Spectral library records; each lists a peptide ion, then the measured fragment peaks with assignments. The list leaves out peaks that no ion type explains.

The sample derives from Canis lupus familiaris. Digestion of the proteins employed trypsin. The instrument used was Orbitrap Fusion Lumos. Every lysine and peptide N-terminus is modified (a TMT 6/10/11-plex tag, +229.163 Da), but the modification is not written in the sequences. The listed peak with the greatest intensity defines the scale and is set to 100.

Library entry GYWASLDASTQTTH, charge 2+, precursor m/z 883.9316
{"mz": 110.072, "i": 52} <H immonium>
{"mz": 136.075, "i": 4} <Y immonium>
{"mz": 156.076, "i": 100} <y1>
{"mz": 230.170, "i": 67} <whole tag>
{"mz": 239.113, "i": 16} <y2-H2O>
{"mz": 257.125, "i": 24} <y2>
{"mz": 287.192, "i": 18} <b1>
{"mz": 331.162, "i": 7} <int TQT>
{"mz": 358.172, "i": 13} <y3>
{"mz": 422.260, "i": 25} <a2>
{"mz": 450.255, "i": 32} <b2>
{"mz": 608.339, "i": 12} <a3>
{"mz": 636.335, "i": 24} <b3>
{"mz": 707.372, "i": 34} <b4>
{"mz": 794.404, "i": 38} <b5>
{"mz": 907.490, "i": 18} <b6>
{"mz": 1022.515, "i": 41} <b7>
{"mz": 1093.549, "i": 13} <b8>
{"mz": 1162.574, "i": 10} <b9-H2O>
Estimated probability: 99%